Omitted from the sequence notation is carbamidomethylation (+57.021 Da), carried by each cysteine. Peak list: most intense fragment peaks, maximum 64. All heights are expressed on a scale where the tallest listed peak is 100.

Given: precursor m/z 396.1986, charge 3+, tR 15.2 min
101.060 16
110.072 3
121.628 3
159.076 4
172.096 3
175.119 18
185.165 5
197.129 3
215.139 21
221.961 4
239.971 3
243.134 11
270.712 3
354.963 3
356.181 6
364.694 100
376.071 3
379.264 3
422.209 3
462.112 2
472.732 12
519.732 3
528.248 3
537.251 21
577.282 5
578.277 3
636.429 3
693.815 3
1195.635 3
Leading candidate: IETDPANRDR
Conf.: 99%
Modified residues: none
Mass error: +0.1 ppm
Bond coverage: 5 of 9
Neutral mass: 1185.574 Da
Peptide ends: one end was not made by the enzyme
Peak assignments: 175.119 y1; 364.694 y6 2+; 422.209 y7 2+; 472.732 y8 2+; 537.251 y9 2+; 243.134 b2; 356.181 y6-NH3 2+; 528.248 y9-H2O 2+; 215.139 a2

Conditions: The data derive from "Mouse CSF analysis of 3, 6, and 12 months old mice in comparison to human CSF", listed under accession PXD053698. The study's record names Homo sapiens and Mus musculus. Conditions of this sample: material: cerebrospinal fluid. Proteins were digested with trypsin. Measured on Q Exactive (HCD).